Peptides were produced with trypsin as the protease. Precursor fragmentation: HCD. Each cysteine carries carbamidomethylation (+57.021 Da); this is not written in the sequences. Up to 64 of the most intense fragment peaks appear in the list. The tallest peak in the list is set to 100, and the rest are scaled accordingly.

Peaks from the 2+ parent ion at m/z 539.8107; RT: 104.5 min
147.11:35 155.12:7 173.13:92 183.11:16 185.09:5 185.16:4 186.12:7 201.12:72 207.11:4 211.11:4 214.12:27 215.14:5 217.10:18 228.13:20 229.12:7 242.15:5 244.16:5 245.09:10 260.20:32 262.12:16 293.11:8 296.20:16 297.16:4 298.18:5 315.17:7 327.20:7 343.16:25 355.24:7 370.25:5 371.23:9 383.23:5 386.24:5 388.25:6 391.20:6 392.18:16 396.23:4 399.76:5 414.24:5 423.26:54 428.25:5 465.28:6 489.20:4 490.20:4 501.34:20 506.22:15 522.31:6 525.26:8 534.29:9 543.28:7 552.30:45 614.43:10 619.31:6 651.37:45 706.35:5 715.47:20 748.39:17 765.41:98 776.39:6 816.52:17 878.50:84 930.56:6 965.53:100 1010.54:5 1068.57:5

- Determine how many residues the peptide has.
  9 residues.

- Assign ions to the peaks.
  y1 (147.11), y2 (260.20), y3 (423.26), y4 (552.30), y5 (651.37), y6 (765.41), y7 (878.50), y8 (965.53), b2 (201.12), b4 (428.25), y4-H2O (534.29), y6-NH3 (748.39), b2-H2O (183.11), b3-H2O (296.20), a2 (173.13), int NV-CO (186.12), int VE-H2O (211.11), int NV (214.12), int LN (228.13), int VE (229.12), int EY (293.11), int SLN-H2O (297.16), int SLN (315.17), int LNV (327.20), int NVE (343.16), int SLNV (414.24), int NVEY (506.22)

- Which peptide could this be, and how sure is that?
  {"LSLNVEYLK": "99%"}

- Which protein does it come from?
  Uncharacterized protein (Bd2754, Q6MJM0, Bdellovibrio bacteriovorus), residues 137 to 145.

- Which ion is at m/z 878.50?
  At m/z 878.50 the ion is y7, which denotes the last 7 residues (LNVEYLK), charge 1+.

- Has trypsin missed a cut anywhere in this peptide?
  Missed cleavages: none.

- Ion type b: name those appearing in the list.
  b2 and b4.